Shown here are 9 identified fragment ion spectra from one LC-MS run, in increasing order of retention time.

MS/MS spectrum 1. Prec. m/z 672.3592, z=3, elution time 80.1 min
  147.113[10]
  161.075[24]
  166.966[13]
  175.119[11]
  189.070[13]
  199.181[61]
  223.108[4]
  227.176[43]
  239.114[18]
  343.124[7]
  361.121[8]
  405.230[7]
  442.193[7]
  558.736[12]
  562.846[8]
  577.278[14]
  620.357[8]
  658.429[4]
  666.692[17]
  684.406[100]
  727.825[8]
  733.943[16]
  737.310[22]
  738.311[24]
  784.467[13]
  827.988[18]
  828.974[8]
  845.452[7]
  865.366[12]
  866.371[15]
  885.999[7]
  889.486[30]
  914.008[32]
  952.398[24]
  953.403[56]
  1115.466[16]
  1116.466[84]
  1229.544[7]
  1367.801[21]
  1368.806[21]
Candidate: GMGDSTVPEQQKVELLRK
Conf.: 0.90
Peaks accounted for:
m/z 684.406: y(11)^2
m/z 914.008: y(16)^2
m/z 161.075: a(2)
m/z 1368.806: y(11) iso1
m/z 1367.801: y(11)
m/z 827.988: y(14)^2
m/z 666.692: prec-NH3^3
m/z 733.943: y(12)^2
m/z 189.070: b(2)
m/z 784.467: y(13)^2
m/z 147.113: y(1)
m/z 361.121: b(4)
m/z 562.846: y(9)-NH3^2
m/z 658.429: y(5)
Looks chimeric with: ILYSQC[Carbamidomethyl]GDVMR (2+, m/z 671.32): y(1) 175.119, b(2) 227.176, y(3) 405.230, y(5) 577.278, y(6) 737.310, y(7) 865.366, y(8) 952.398, y(9) 1115.466

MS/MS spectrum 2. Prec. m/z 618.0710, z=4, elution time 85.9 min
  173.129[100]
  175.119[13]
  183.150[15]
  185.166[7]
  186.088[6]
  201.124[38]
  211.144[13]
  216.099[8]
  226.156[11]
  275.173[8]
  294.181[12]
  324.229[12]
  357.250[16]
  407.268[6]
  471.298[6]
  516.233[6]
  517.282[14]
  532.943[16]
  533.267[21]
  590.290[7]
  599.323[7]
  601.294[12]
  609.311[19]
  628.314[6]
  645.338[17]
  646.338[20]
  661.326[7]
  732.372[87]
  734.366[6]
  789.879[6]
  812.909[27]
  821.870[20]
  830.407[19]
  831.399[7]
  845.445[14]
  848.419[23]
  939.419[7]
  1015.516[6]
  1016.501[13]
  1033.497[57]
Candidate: KPIYNPSHPKEEGFLSQC[Carbamidomethyl]PIK
Conf.: 0.90
Peaks accounted for:
m/z 732.372: y(6)
m/z 812.909: b(14)^2
m/z 646.338: b(11)^2
m/z 645.338: y(5)
m/z 357.250: y(3)
m/z 845.445: y(7)
m/z 517.282: y(4)
m/z 226.156: b(2)
m/z 599.323: b(5)-NH3
m/z 628.314: y(5)-NH3

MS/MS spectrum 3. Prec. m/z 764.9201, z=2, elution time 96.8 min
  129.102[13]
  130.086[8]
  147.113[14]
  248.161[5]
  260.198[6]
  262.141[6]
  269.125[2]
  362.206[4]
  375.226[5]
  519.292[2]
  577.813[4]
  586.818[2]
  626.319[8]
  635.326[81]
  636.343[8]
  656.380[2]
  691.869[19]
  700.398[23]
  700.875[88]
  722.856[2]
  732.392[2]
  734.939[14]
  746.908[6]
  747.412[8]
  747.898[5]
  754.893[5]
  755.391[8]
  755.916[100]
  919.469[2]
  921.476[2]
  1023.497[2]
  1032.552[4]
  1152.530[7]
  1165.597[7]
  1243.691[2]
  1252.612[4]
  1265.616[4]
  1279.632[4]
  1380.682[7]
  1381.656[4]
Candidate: ERELVERLEDLK
Conf.: 0.90
Peaks accounted for:
m/z 755.916: prec-H2O^2
m/z 635.326: b(10)^2
m/z 700.398: y(11)^2
m/z 691.869: b(11)^2
m/z 147.113: y(1)
m/z 129.102: y(1)-H2O
m/z 626.319: b(10)-H2O^2
m/z 130.086: y(1)-NH3
m/z 260.198: y(2)
m/z 375.226: y(3)
m/z 577.813: b(9)^2
m/z 1252.612: b(10)-NH3
m/z 269.125: b(2)-NH3
m/z 1243.691: y(10)

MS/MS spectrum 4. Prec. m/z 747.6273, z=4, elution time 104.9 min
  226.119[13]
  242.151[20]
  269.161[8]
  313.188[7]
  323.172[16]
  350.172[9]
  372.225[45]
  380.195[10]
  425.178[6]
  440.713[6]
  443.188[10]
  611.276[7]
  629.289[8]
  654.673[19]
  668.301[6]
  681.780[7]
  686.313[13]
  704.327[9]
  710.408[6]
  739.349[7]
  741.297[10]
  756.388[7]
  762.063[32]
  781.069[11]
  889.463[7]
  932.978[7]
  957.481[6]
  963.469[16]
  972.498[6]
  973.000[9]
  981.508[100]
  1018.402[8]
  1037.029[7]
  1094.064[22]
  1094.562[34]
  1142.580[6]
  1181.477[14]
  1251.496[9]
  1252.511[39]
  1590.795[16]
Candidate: SSGTGASVGPPQPSDQDTLVQRAEHIPAGK
Conf.: 0.90
Peaks accounted for:
m/z 981.508: y(18)^2
m/z 372.225: y(4)
m/z 1094.562: y(20)^2 iso1
m/z 762.063: y(21)^3
m/z 1094.064: y(20)^2
m/z 654.673: y(18)^3
m/z 323.172: internal PPQ
m/z 686.313: b(9)-H2O
m/z 226.119: internal PQ
m/z 781.069: y(22)^3
m/z 380.195: internal EHI
m/z 443.188: b(6)-H2O
m/z 973.000: y(18)-NH3^2
m/z 704.327: b(9)
m/z 629.289: b(8)-H2O
m/z 889.463: y(16)^2
m/z 932.978: y(17)^2
m/z 1037.029: y(19)-NH3^2
m/z 710.408: y(13)^2
m/z 972.498: y(18)-H2O^2
m/z 1142.580: y(21)^2

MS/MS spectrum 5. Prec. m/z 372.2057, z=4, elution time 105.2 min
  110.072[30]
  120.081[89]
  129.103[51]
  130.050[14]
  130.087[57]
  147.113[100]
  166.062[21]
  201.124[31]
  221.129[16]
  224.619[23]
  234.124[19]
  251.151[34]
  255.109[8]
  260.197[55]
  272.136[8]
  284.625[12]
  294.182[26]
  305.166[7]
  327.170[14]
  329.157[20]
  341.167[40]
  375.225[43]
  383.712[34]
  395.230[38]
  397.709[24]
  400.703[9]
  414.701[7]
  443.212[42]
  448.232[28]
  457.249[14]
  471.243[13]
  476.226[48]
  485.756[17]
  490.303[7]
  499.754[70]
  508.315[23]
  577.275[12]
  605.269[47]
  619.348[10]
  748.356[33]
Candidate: IHNC[Carbamidomethyl]RLFGLDIK
Conf.: 0.99
Peaks accounted for:
m/z 147.113: y(1)
m/z 120.081: imm F
m/z 499.754: b(8)^2
m/z 130.087: y(1)-NH3
m/z 260.197: y(2)
m/z 129.103: y(1)-H2O
m/z 375.225: y(3)
m/z 341.167: b(5)^2
m/z 251.151: b(2)
m/z 110.072: imm H
m/z 397.709: b(6)^2
m/z 471.243: b(7)^2
Looks chimeric with: DRGFELTFK (3+, m/z 371.53): b(2) 272.136, y(2) 294.182, b(3) 329.157, y(3) 395.230, b(4) 476.226, y(4) 508.315, b(5) 605.269

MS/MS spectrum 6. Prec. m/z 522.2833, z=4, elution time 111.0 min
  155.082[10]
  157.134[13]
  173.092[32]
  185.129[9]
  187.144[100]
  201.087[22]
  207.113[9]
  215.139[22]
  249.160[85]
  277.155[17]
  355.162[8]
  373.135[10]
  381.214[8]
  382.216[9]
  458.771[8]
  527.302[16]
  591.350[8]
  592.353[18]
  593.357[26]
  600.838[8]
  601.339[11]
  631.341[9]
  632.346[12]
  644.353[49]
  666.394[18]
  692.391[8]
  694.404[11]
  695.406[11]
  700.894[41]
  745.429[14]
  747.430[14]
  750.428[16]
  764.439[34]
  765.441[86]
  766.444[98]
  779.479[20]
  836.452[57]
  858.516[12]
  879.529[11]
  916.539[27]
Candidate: TLAEGDVLSFHHITYRVK
Conf.: 0.99
Peaks accounted for:
m/z 187.144: a(2)
m/z 836.452: y(14)^2
m/z 644.353: y(10)^2
m/z 700.894: y(11)^2
m/z 916.539: y(7)
m/z 215.139: b(2)
m/z 779.479: y(6)
m/z 666.394: y(5)
m/z 750.428: y(12)^2
m/z 527.302: y(8)^2
m/z 601.339: y(9)^2 iso1
m/z 373.135: internal AEGD
m/z 600.838: y(9)^2
m/z 458.771: y(7)^2

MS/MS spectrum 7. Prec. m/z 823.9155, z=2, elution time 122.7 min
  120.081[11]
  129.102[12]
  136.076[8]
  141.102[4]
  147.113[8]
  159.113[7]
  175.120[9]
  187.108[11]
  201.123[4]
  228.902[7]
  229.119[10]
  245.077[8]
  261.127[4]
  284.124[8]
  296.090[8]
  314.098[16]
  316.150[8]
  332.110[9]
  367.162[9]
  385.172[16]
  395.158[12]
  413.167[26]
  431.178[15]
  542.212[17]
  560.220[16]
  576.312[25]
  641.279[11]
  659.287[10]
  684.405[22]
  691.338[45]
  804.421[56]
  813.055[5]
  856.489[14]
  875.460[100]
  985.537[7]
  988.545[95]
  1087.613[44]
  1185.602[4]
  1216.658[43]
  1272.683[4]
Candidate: EDSVEVLAIDNTSVR
Conf.: 0.99
Peaks accounted for:
m/z 875.460: y(8)
m/z 988.545: y(9)
m/z 804.421: y(7)
m/z 691.338: y(6)
m/z 1087.613: y(10)
m/z 1216.658: y(11)
m/z 413.167: b(4)-H2O
m/z 576.312: y(5)
m/z 542.212: b(5)-H2O
m/z 560.220: b(5)
m/z 314.098: b(3)-H2O
m/z 431.178: b(4)
m/z 641.279: b(6)-H2O
m/z 187.108: internal SV
m/z 659.287: b(6)
m/z 229.119: internal VE
m/z 175.120: y(1)
m/z 332.110: b(3)
m/z 316.150: internal SVE
m/z 245.077: b(2)
m/z 159.113: internal SV-CO
m/z 201.123: internal VE-CO

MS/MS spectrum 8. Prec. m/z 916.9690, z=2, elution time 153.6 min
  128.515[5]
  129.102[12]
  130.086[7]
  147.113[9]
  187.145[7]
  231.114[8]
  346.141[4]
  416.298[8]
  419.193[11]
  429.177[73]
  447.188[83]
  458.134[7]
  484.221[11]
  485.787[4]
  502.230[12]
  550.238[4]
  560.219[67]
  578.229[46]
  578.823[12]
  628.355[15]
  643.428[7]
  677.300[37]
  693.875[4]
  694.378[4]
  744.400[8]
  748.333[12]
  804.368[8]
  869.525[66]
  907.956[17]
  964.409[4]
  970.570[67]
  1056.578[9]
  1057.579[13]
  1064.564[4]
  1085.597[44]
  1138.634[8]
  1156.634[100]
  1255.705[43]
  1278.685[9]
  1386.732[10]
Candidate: [Gln->pyro-Glu]-QSFTMVADTPENLRLK
Conf.: 0.99
Peaks accounted for:
m/z 1156.634: y(10)
m/z 447.188: b(4)
m/z 429.177: b(4)-H2O
m/z 970.570: y(8)
m/z 560.219: b(5)-H2O
m/z 869.525: y(7)
m/z 578.229: b(5)
m/z 1085.597: y(9)
m/z 1255.705: y(11)
m/z 677.300: b(6)
m/z 907.956: prec-H2O^2
m/z 628.355: y(11)^2
m/z 578.823: y(10)^2
m/z 129.102: y(1)-H2O
m/z 748.333: b(7)
m/z 419.193: a(4)
m/z 1386.732: y(12)
m/z 147.113: y(1)
m/z 416.298: y(3)
m/z 744.400: y(13)^2
m/z 130.086: y(1)-NH3
m/z 643.428: y(5)
m/z 964.409: b(9)
m/z 485.787: y(8)^2
m/z 550.238: a(5)
m/z 694.378: y(12)^2 iso1
m/z 346.141: b(3)
m/z 693.875: y(12)^2

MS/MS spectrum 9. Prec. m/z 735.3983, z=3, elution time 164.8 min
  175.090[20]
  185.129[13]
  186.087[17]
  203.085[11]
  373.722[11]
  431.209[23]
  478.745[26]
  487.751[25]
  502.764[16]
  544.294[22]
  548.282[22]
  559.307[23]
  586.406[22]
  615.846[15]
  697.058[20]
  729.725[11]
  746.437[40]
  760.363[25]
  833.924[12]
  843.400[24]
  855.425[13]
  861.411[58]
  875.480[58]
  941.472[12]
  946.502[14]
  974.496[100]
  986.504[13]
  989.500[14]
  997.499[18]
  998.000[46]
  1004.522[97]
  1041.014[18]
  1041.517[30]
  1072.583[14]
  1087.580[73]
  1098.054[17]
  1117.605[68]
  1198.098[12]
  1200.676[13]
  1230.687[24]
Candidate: DRYLPDTLLLEEC[Carbamidomethyl]GLLRK
Conf.: 0.99
Peaks accounted for:
m/z 974.496: b(8)
m/z 1004.522: y(8)
m/z 1087.580: b(9)
m/z 1117.605: y(9)
m/z 875.480: y(7)
m/z 861.411: b(7)
m/z 746.437: y(6)
m/z 478.745: b(8)-H2O^2
m/z 760.363: b(6)
m/z 487.751: b(8)^2
m/z 1230.687: y(10)
m/z 843.400: b(7)-H2O
m/z 431.209: b(7)^2
m/z 559.307: y(9)^2
m/z 544.294: b(9)^2
m/z 586.406: y(5)
m/z 548.282: b(4)
m/z 697.058: y(17)^3
m/z 502.764: y(8)^2
m/z 615.846: y(10)^2
m/z 946.502: a(8)
m/z 986.504: y(8)-H2O
m/z 729.725: prec-NH3^3
m/z 373.722: y(6)^2

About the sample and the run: The sample analysed here came from Mus musculus. The sample: material: primary hepatocytes; genotype: liver-specific Cluh knockout. Protease for the digest: trypsin. The peptide ions were fragmented by HCD; the mass spectrometer was Q Exactive.